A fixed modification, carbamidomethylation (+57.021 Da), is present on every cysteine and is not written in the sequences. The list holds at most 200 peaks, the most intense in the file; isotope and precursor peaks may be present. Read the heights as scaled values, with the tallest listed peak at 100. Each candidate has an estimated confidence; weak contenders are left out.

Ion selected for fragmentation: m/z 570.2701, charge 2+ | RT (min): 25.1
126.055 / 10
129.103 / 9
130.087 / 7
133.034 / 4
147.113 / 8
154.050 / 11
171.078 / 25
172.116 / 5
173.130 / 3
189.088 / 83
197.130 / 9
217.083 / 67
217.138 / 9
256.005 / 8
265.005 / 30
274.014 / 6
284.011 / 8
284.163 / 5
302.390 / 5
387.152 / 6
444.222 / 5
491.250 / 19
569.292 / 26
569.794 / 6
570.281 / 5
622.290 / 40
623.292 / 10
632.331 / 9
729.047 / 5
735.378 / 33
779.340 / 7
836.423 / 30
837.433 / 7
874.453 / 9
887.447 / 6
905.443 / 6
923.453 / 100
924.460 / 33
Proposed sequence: SESTLMNTEK
Probability: 99%
Modified residues: none
Precursor error: +7.1 ppm
Backbone bonds with an ion: 6 of 9
Protein: Mitofusin-1 (MFN1, Q8IWA4)
Species: Homo sapiens
Residues the ladder does not order: S1-E2, N7-E9
Annotation: 129.103 -> y1-H2O+ | 130.087 -> y1-NH3+ | 147.113 -> y1+ | 189.088 -> a2+ | 217.083 -> b2+ | 387.152 -> b4-H2O+ | 491.250 -> y4+ | 622.290 -> y5+ | 623.292 -> y5+ iso1 | 735.378 -> y6+ | 836.423 -> y7+ | 837.433 -> y7+ iso1 | 905.443 -> y8-H2O+ | 923.453 -> y8+ | 924.460 -> y8+ iso1

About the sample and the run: The sample was prepared from Homo sapiens. Fragmentation used: HCD.